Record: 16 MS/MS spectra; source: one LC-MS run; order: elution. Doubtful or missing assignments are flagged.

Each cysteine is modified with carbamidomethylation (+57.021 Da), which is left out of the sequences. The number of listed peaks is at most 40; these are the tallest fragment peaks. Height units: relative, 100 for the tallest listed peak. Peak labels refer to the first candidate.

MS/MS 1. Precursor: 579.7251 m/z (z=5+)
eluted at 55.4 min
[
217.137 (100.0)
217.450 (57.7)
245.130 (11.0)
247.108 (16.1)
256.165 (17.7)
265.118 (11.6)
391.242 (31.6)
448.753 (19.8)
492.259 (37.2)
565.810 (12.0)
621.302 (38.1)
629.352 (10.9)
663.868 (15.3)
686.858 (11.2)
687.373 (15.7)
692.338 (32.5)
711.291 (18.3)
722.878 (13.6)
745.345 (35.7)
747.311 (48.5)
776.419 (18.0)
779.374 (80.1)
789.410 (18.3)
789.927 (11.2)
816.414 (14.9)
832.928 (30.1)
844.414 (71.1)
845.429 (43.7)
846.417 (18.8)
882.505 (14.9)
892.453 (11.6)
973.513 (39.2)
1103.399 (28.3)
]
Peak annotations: y7^2 391.242, y8^2 +N[+0.9840] 448.753, y10^2 +PH 565.810, y12^2 +PV 663.868, y21^3 776.419, b3 +ALA 256.165
Match: ALAAAGLEVTSIRDVTPVPHN[+0.9840]GARPPKR - low

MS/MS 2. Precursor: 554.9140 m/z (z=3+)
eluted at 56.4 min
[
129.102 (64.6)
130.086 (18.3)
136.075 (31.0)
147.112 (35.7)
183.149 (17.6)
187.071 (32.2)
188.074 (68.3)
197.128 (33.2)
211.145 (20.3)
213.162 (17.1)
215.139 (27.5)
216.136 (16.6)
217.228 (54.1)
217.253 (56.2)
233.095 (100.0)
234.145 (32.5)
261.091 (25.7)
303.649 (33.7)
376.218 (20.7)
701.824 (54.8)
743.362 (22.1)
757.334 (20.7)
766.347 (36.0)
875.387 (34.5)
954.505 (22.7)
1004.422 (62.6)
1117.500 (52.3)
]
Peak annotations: y1 +K 147.112, y2 +S 234.145, y4 +AA 376.218, y9 875.387, y10 +E 1004.422, y11 +L 1117.500, y14^2 +GEV 701.824, y15^2 +E 766.347, b2 +ME 261.091, y1-H2O 129.102, y1-NH3 130.086, y2-H2O 216.136, y15-H2O^2 757.334, a2 233.095, internal-EG 187.071
Match: MEGEVLEGGSFEAASK + a sodium ion in place of a proton (+21.982 Da) (site open) - fairly high

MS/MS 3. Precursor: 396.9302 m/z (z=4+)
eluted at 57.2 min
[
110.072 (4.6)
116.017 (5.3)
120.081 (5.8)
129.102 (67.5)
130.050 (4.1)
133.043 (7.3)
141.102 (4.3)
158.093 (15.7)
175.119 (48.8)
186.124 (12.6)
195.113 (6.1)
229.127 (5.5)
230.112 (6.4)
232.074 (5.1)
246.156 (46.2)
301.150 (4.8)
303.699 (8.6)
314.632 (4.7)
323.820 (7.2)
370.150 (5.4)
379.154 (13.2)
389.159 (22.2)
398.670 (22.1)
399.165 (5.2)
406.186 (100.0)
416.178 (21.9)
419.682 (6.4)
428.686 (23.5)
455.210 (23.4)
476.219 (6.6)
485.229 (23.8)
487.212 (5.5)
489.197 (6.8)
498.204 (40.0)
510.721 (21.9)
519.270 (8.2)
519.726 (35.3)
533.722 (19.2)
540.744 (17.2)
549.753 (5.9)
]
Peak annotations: y1 +R 175.119, y2 +A 246.156, y3 +C 406.186, y4 +L 519.270, y6^2 +E[+37.9469]A 379.154, y7^2 +V 428.686, y8^2 +L 485.229, y9^2 +E 549.753, b2 +GK 186.124, b3 +D 301.150, b4 +D 416.178, b5 +A 487.212, b9^2 498.204, b10^2 +A 533.722, y1-NH3 158.093, y2-NH3 229.127, y3-NH3 389.159, y6-H2O^2 370.150, y7-H2O^2 419.682, y8-H2O^2 476.219, y9-H2O^2 540.744, b9-H2O^2 489.197, internal-CA 232.074, immonium C(cam) 133.043
Match: GKDDAELVEALCAR + a calcium ion in place of two protons (+37.947 Da) (site open) - fairly high

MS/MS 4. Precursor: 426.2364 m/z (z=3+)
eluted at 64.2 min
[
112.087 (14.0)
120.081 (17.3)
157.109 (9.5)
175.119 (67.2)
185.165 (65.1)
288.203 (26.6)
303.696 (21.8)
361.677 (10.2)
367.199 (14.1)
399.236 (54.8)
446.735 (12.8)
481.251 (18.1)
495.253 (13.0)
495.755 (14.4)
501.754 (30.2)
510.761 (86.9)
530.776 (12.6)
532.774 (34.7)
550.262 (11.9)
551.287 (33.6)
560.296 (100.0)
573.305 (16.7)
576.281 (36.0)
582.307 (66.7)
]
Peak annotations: y1 +R 175.119, y2 +I 288.203, y6^2 361.677, y8^2 +LG 446.735, y10^2 +AT 532.774, y11^2 +V 582.307, y1-H2O 157.109, y11-H2O^2 573.305, a2 185.165, immonium R-NH3 112.087
Match: IVATLGPAVEIR plus a calcium ion in place of two protons (+37.947 Da), site not determined - fairly high

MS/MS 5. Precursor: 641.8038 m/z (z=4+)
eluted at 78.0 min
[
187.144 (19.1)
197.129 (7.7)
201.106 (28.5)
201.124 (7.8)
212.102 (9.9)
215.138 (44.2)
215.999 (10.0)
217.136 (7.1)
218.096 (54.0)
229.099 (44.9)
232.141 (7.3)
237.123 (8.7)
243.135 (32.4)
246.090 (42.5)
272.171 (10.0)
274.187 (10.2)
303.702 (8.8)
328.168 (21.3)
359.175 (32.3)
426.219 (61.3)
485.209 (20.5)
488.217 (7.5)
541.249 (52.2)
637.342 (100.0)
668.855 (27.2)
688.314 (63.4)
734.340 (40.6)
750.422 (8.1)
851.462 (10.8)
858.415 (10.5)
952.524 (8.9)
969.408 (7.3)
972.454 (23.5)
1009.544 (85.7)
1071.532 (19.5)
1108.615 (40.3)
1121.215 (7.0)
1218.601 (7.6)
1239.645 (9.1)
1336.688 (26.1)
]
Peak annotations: y2 +GR 232.141, y4 +GH 426.219, y5 +N[+0.9840] 541.249, y6 +F 688.314, y8 +GI 858.415, y9 +N 972.454, y10 +V 1071.532, y11 +F 1218.601, b2 +LT 215.138, b2-H2O 197.129, a2 187.144
Match: LTYPNGDVYEGHFVNGIFN[+0.9840]GHGR - fairly high
Theoretical neutral mass: 2563.1880 Da
Share of listed intensity explained: 30%
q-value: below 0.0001
Residues whose order the peaks leave open: L1-T2, Y3-H12, G16-I17, G20-H21, G22-R23

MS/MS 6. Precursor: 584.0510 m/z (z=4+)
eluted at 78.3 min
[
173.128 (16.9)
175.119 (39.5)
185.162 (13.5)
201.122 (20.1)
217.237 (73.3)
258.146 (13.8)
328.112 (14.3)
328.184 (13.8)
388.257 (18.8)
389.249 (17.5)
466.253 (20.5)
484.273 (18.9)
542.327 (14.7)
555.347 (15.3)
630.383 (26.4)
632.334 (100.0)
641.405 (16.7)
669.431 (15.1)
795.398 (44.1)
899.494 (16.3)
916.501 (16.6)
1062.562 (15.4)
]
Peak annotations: y1 +R 175.119, y3 +TL 389.249, y6 +GAD 632.334, y7 +Y 795.398, b2 +SL 201.122, b5 +KNV 542.327, b6 +V 641.405, a2 173.128, internal-PDD 328.112, internal-VVE 328.184
Match: SLKNVVNPDDVVEQYGADTLR selected as M+1 - fairly high
Theoretical neutral mass: 2331.1707 Da
Share of listed intensity explained: 53%
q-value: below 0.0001
Residues whose order the peaks leave open: S1-L2, K3-V5, N7-Q14, G16-D18, T19-L20

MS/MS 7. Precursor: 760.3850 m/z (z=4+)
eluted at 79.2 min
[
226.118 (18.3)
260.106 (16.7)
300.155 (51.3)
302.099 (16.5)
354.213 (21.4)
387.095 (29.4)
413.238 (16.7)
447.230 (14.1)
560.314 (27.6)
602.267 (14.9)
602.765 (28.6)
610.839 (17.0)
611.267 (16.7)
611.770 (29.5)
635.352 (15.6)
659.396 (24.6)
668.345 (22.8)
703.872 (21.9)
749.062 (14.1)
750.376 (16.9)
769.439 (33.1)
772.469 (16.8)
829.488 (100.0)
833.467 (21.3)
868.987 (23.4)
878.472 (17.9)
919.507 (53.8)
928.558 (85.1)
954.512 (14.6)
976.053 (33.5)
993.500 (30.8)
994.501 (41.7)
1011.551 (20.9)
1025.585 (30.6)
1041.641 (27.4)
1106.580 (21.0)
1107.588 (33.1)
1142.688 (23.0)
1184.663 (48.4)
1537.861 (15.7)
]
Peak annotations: y11 1184.663, y14 +PQK 1537.861, y14^2 769.439, y16^2 +GA 833.467, y17^2 +A 868.987, y18^2 +T 919.507, y19^2 +I 976.053, y20^2 +V 1025.585, b3-H2O 387.095, internal-GAP 226.118, internal-ADL 300.155, internal-DAD 302.099, internal-PQK 354.213
Match: EDCADADLVVITAGAPQKPGETRLDLVGK - fairly high
Theoretical neutral mass: 3037.5390 Da
Share of listed intensity explained: 35%
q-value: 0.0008
Residues whose order the peaks leave open: E1-V9, G14-A15, P16-K18, P19-K29

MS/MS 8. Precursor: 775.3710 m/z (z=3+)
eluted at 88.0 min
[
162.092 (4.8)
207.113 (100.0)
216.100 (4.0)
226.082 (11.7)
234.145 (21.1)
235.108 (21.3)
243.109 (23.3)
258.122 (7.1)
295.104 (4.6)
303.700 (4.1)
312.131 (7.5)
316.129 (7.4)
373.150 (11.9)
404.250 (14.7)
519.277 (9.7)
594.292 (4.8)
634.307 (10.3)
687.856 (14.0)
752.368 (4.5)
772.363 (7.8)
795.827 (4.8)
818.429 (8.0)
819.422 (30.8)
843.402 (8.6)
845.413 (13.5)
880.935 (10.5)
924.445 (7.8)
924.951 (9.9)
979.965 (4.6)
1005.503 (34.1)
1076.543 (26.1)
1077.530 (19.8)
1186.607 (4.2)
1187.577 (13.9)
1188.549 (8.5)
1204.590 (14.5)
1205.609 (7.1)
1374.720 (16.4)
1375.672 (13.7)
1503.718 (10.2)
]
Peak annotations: y2 +SK 234.145, y4 +GL 404.250, y5 +N[+0.9840] 519.277, y6 +D 634.307, y8 +GK 819.422, y9 +W 1005.503, y10 +A 1076.543, y11 +Q 1204.590, y13 +GL 1374.720, y13^2 687.856, y14 +E 1503.718, y14^2 752.368, y15^2 +W 845.413, y16^2 +A 880.935, y17^2 +S 924.445, b2 +SF 235.108, y11-H2O 1186.607, y11-NH3 1187.577, y11-NH3^2 594.292, y18-NH3^2 979.965, a2 207.113, internal-QS 216.100, internal-NQ 243.109, internal-AW 258.122, internal-WE 316.129, internal-WEG 373.150, y17^2 M+1 924.951
Match: SFNQSAWEGLQAWGKDN[+0.9840]GLSK - high
Theoretical neutral mass: 2323.0869 Da
Share of listed intensity explained: 80%
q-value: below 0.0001
Residues whose order the peaks leave open: S1-F2, N3-Q4, G9-L10, G14-K15, G18-L19, S20-K21

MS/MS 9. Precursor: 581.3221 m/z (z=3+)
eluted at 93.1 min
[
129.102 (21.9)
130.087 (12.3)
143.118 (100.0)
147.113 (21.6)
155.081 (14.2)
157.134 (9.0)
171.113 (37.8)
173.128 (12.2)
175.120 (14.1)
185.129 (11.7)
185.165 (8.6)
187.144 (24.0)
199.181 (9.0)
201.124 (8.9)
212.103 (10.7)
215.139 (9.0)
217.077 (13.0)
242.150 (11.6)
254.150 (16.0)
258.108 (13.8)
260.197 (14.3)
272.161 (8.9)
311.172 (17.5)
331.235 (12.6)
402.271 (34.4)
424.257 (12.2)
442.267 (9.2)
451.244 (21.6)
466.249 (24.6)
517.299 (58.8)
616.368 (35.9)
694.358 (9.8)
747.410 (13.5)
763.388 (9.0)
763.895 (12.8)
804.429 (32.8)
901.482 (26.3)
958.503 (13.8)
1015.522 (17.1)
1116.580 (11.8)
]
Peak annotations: y1 +K 147.113, y2 +L 260.197, y3 +A 331.235, y4 +A 402.271, y5 +N[+0.9840] 517.299, y6 +V 616.368, y7 +M 747.410, y8 +G 804.429, y9 +P 901.482, y9^2 451.244, y10 +G 958.503, y11 +G 1015.522, y12 +T 1116.580, b2 +GI 171.113, b3 +A 242.150, b5 +SI 442.267, y1-H2O 129.102, y1-NH3 130.087, b4-H2O 311.172, b5-H2O 424.257, a2 143.118, internal-GP 155.081, internal-IA-CO 157.134, internal-SI-CO 173.128, internal-IA 185.129, internal-SI 201.124, internal-GGP 212.103, internal-IAS-H2O 254.150, internal-N[+0.9840]AA 258.108, internal-IAS 272.161
Match: GIASILATGGPGMVN[+0.9840]AALK - high
Theoretical neutral mass: 1740.9444 Da
Share of listed intensity explained: 83%
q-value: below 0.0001
Residues whose order the peaks leave open: G1-I2, S4-I5, L6-A7

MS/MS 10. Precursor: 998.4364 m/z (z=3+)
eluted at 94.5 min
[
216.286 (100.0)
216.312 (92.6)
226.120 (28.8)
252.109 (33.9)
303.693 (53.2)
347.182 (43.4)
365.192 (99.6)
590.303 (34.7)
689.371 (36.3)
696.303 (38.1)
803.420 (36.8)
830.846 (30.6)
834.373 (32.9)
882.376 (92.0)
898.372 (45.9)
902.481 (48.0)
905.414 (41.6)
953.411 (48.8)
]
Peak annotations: y8 882.376, y9 +A 953.411, b2 +HN 252.109, b3 +L 365.192, b5 +PQ 590.303, b6 +V 689.371, b7 +N 803.420, b8 +V 902.481, b3-H2O 347.182, internal-PQ 226.120
Match: HNLPQVNVM[+15.9949]NDDGTMN[+0.9840]ELAGEFAGMDR selected as M+1 - very low; alternatively HNLPQVNVMNDDGTM[+15.9949]NELAGEFAGMDR selected as M+2 - very low; alternatively HNLPQVNVM[+15.9949]N[+0.9840]DDGTMNELAGEFAGMDR selected as M+1 - very low; alternatively HNLPQVNVM[+15.9949]NDDGTMNELAGEFAGMDR selected as M+2 - very low

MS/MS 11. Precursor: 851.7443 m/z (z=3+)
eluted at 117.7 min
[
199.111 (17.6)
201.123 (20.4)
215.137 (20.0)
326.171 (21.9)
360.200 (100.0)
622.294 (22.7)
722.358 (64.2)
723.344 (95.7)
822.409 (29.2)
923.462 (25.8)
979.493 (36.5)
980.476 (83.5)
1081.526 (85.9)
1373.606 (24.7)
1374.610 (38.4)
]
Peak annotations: y3 +GQR 360.200, y5 +FN[+0.9840] 622.294, y6 +T 723.344, y7 +V 822.409, y8 +T 923.462, y9 +G 980.476, y10 +T 1081.526, b12 1373.606, internal-VT 201.123, b12 M+1 1374.610
Match: GEWFLFDHNGVAVTGTVTFN[+0.9840]GQR - fairly high
Theoretical neutral mass: 2552.2084 Da
Share of listed intensity explained: 77%
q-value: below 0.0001
Residues whose order the peaks leave open: G1-A12, F19-N20, G21-R23

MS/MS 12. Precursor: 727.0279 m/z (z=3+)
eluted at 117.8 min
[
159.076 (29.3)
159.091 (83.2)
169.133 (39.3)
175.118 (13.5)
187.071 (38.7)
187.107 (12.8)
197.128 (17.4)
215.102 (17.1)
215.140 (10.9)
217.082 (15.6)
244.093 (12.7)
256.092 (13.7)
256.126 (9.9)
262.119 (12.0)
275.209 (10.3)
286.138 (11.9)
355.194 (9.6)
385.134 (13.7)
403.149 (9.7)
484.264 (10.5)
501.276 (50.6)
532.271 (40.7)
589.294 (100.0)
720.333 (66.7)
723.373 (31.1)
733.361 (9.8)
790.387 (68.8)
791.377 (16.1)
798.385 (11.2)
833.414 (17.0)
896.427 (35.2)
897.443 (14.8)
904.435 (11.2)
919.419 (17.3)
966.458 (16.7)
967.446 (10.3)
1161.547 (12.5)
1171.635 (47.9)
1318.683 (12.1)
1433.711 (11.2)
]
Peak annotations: y6 532.271, y7 +G 589.294, y8 +M 720.333, y9 +I 833.414, y15^2 733.361, y16^2 +N 790.387, b3 +GID 286.138, b11 1161.547, y2-NH3 187.107
Match: GIDLTVNEGDFLAIMGPSGSGK selected as M+1 - fairly high
Theoretical neutral mass: 2177.0674 Da
Share of listed intensity explained: 34%
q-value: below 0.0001
Residues whose order the peaks leave open: G1-D3, L4-V6, E8-F11, L12-A13, P17-K22

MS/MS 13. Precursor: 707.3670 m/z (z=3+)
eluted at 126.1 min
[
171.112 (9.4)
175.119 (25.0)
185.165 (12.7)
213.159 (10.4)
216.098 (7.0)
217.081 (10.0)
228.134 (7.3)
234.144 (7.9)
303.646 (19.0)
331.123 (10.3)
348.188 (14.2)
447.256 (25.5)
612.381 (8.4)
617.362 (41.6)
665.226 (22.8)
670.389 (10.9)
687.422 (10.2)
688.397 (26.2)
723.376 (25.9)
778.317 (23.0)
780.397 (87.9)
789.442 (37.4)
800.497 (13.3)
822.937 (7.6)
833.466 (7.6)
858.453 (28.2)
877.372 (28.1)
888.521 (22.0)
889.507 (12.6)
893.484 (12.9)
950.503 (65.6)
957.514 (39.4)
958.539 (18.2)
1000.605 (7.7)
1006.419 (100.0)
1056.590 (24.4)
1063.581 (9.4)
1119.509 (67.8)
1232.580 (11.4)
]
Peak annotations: y2 +SK 234.144, y3 +N 348.188, y4 +V 447.256, y6 +GI 617.362, y7 +A 688.397, y8 +T 789.442, y9 +V 888.521, b6 665.226, b7 +I 778.317, b8 +V 877.372, b9 +E 1006.419, b10 +L 1119.509, b11 +L 1232.580, y7-H2O 670.389, y17-H2O^2 893.484, internal-GI 171.112, internal-IV-CO 185.165, internal-IV 213.159, internal-NI 228.134
Match: SNDN[-17.0265]HNIVELLVTAGIVNSK - very low; alternatively SNDNHN[-17.0265]IVELLVTAGIVNSK - very low; alternatively SN[-17.0265]DNHNIVELLVTAGIVNSK - very low
Localization is not certain.

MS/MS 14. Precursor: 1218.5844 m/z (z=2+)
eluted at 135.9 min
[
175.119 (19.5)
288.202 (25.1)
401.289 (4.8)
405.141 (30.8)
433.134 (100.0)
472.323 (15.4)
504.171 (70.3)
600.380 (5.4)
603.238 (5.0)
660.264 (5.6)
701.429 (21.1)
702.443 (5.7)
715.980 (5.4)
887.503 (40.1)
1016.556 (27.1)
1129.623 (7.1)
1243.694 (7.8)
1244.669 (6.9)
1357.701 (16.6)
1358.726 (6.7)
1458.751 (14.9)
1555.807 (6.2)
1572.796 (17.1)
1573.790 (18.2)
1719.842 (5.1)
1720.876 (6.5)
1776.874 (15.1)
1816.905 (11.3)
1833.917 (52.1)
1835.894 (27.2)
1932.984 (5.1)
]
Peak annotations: y1 +R 175.119, y2 +L 288.202, y3 +I 401.289, y4 +A 472.323, y5 +Q 600.380, y6 +T 701.429, y7 +W 887.503, y8 +E 1016.556, y9 +L 1129.623, y10 +N 1243.694, y11 +N 1357.701, y12 +T 1458.751, y13 +N 1572.796, y15 +GF 1776.874, y16 +G 1833.917, y17 +V 1932.984, b4 433.134, b5 +A 504.171, b6 +V 603.238, b7 +G 660.264, y13-NH3 1555.807, y16-NH3 1816.905, a4 405.141, y13 M+1 1573.790
Match: DN[-17.0265]GYAVGGFNTNNLEWTQAILR - medium

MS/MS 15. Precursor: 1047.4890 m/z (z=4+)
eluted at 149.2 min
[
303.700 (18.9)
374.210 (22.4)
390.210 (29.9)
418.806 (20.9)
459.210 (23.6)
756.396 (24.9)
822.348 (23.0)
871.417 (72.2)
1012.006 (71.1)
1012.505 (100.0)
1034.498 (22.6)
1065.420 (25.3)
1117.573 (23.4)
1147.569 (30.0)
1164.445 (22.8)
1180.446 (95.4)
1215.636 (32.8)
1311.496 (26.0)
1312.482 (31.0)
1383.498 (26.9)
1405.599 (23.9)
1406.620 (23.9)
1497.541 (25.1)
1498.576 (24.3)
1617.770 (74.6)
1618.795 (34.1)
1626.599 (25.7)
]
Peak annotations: y3 +GWK 390.210, y9 1164.445, y10 +M[+15.9949] 1311.496, y12 +DA 1497.541, y13 +E 1626.599, b7 756.396, b8 +D 871.417, b9 +Y 1034.498, b10 +I 1147.569, b17^2 1012.505, b19^2 +PI 1117.573, b21-H2O^2 1215.636, internal-TIED 459.210
Match: RSAAEQIDYIEELVN[+0.9840]KYPIITIEDAM[+15.9949]DENDWDGWK - very low

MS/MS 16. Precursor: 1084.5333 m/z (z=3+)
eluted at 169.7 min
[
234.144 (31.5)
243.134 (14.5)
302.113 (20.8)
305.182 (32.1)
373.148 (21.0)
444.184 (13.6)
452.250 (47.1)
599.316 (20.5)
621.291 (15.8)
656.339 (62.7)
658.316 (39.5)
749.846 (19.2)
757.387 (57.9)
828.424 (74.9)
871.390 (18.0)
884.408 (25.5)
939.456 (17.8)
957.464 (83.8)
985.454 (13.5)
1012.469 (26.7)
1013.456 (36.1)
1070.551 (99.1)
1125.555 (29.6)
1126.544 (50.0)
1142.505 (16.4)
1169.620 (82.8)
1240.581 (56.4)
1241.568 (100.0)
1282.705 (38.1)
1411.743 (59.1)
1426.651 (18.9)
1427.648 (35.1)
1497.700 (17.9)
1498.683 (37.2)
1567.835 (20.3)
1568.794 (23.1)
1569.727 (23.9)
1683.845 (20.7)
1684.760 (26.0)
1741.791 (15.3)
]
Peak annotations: y2 +SK 234.144, y3 +A 305.182, y4 +F 452.250, y5 +F 599.316, y6 +G 656.339, y7 +T 757.387, y8 +A 828.424, y9 +E 957.464, y10 +L 1070.551, y11 +V 1169.620, y12 +I 1282.705, y13 +E 1411.743, y15 +GV 1567.835, b6 658.316, b8 +PE 884.408, b9 +Q[+0.9840] 1013.456, b10 +I 1126.544, b11 +D 1241.568, b11^2 621.291, b12 +W 1427.648, b13 +A 1498.683, b13^2 749.846, b14 +A 1569.727, b15 +D 1684.760, b16 +G 1741.791, b16^2 871.390, b18^2 +VE 985.454, y9-H2O 939.456, y23-NH3^2 1240.581, internal-Q[+0.9840]I 243.134, internal-DW 302.113, internal-DWA 373.148
Match: VSAERDPEQ[+0.9840]IDWAADGVEIVLEATGFFASK - fairly high
Theoretical neutral mass: 3250.5670 Da
Share of listed intensity explained: 89%
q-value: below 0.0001
Residues whose order the peaks leave open: V1-D6, P7-E8, S29-K30

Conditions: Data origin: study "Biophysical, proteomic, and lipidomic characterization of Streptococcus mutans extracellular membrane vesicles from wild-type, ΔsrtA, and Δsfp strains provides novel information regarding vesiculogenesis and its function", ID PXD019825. Species: Streptococcus mutans serotype C. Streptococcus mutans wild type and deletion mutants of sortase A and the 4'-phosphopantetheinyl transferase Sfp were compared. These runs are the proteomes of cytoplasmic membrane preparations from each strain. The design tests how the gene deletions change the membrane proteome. Bligh and Dyer protein extraction, trypsin/Lys-C digestion, nanoLC on C18 with a 260 min gradient, Q Exactive HF Orbitrap, label-free, data-dependent acquisition. Sample details: material: cytoplasmic membrane; medium: Terleckyj defined medium; genotype: sfp deletion. The sample was digested using trypsin. The measurements were made on Q Exactive HF.